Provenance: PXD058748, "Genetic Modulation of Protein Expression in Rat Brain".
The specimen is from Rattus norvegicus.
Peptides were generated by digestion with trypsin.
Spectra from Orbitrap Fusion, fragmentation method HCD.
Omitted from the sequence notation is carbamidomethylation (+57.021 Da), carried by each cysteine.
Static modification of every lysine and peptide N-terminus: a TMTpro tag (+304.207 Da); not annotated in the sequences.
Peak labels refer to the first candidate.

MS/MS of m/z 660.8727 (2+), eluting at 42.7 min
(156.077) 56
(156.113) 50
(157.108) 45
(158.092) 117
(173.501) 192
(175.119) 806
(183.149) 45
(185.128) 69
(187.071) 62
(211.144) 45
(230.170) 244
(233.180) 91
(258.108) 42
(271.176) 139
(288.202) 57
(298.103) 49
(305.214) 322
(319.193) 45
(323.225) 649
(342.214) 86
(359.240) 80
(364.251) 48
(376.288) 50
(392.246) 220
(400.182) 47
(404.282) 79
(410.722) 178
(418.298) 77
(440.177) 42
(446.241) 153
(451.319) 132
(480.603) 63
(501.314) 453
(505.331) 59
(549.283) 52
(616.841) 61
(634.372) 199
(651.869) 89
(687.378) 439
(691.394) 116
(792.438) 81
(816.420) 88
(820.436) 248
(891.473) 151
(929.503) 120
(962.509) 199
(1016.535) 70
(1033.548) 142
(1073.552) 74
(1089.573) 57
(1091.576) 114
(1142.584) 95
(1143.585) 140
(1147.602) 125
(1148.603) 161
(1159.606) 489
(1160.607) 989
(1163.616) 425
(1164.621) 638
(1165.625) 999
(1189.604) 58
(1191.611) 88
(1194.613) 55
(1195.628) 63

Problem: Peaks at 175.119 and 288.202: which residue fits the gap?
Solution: They sit 113.083 apart, and that matches leucine or isoleucine (L/I) (residue mass 113.084).

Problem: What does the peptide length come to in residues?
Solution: The peptide has 10 residues.

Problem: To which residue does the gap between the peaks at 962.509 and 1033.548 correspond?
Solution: The gap comes to 71.039. The residue that fits is alanine (A), residue mass 71.037.

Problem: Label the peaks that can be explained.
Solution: 175.119: y1+, 501.314: y5+, 687.378: y7+, 305.214: tag ion, 820.436: b5+, 392.246: b1+, 634.372: b3+, 962.509: b7+, 891.473: b6+, 1033.548: b8+, 271.176: y2-NH3+, 929.503: y9+, 158.092: y1-NH3+, 691.394: b4+, 651.869: precursor-H2O++, 816.420: y8+, 342.214: y3-NH3+, 792.438: a5+, 359.240: y3+, 505.331: b2+, 288.202: y2+, 364.251: a1+, 157.108: y1-H2O+, 258.108: int GEA

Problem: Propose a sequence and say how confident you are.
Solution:
- SLEGEAAALR, 99%